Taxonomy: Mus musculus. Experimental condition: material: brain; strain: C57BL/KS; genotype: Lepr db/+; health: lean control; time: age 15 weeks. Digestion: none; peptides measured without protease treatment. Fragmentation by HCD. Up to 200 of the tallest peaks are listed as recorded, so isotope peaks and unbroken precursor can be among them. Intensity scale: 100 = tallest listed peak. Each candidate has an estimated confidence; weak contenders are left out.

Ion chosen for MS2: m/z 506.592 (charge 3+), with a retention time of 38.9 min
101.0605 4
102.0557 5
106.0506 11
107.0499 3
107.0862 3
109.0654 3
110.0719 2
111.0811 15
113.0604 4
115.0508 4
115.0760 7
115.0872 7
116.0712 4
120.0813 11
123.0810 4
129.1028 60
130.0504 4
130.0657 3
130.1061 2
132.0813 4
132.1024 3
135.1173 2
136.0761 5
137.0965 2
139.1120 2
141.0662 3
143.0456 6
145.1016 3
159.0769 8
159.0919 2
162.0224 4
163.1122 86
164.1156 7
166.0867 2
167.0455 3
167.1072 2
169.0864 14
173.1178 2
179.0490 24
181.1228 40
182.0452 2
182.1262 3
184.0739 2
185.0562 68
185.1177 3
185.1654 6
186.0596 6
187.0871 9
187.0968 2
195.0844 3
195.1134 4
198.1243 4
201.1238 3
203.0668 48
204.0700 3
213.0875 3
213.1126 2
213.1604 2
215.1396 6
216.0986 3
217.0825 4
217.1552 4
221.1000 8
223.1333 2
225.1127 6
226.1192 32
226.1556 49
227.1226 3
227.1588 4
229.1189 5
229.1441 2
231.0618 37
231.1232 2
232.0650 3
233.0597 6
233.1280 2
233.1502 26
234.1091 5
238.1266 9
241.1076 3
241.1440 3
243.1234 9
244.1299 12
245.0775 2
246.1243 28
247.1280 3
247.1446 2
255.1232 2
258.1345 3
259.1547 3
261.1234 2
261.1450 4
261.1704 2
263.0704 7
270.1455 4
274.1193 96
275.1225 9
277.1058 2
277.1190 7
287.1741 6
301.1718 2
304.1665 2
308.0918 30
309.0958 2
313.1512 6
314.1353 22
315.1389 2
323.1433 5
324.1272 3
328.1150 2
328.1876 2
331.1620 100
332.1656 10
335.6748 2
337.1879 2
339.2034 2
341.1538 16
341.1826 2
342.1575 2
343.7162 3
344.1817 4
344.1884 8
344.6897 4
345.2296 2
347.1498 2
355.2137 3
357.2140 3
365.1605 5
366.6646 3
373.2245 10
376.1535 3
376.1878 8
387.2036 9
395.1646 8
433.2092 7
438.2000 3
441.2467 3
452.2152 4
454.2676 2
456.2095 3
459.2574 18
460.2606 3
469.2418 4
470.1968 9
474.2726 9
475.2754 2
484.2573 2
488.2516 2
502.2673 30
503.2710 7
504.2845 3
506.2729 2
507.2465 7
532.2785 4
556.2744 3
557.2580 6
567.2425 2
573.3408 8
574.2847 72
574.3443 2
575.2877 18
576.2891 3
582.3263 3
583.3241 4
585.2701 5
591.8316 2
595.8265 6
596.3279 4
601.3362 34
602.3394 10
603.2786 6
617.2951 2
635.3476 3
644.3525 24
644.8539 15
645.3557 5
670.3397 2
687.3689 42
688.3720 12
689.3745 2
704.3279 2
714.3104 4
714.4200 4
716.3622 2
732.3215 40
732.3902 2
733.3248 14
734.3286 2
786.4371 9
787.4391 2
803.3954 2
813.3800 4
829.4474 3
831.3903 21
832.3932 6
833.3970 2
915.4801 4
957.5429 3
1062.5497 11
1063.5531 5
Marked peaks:
ion	m/z
y3	331.1620
y5	574.2847
a2	203.0668
y6	687.3689
b6	732.3215
b2	231.0618
internal PKFEV	601.3362
internal PKFE	502.2673
y11++	644.3525
y3-NH3	314.1353
b7	831.3903
y4	459.2574
a5	575.2877
y11++ M+1	644.8539
b6 M+1	733.3248
y6 M+1	688.3720
immonium F	120.0813
y1	106.0506
y9	1062.5497
y3 M+1	332.1656
internal PKFEV M+1	602.3394
internal PKF	373.2245
y7	786.4371
y6++	344.1884
internal FEV	376.1878
internal PKFE M+1	503.2710
b5	603.2786
y10++	595.8265
y3-H2O	313.1512
y5-NH3	557.2580
b7 M+1	832.3932
y9 M+1	1063.5531
y11++ M+2	645.3557
immonium E	102.0557
y2	234.1091
b5-H2O	585.2701
internal PKFEVI	714.4200
b6-H2O	714.3104
y8	915.4801
y2-NH3	217.0825
y10++ M+1	596.3279
internal DKPQ	469.2418
b7-H2O	813.3800
y6++ M+1	344.6897
b6++	366.6646
a2 M+1	204.0700
y5-H2O	556.2744
internal IDK	357.2140
y2-H2O	216.0986
b4-H2O	438.2000
y4 M+1	460.2606
b4	456.2095
b2 M+1	232.0650
internal KFEV	504.2845
y4-H2O	441.2467
a5 M+1	576.2891
y11-H2O++	635.3476
y7 M+1	787.4391
internal DPKF	488.2516
internal VID	328.1876
a7	803.3954
b7 M+2	833.3970
y6-NH3	670.3397
y3-NH3 M+1	315.1389
y6-NH3++	335.6748
y6 M+2	689.3745
b3	328.1150
internal DPK	341.1826
a6	704.3279
internal IDKP	454.2676
b6 M+2	734.3286
Proposed peptide: DDPKFEVIDKPQS
Confidence: 0.99
Modified residues: none
Formula: C67H104N16O24
Calculated mass: 1516.7409 Da
Explained intensity: 44%
Source protein: ATP synthase peripheral stalk subunit F6, mitochondrial (Atp5pf, P97450)
Observed mass: 1516.754 Da
Order not fixed by the main ion series: none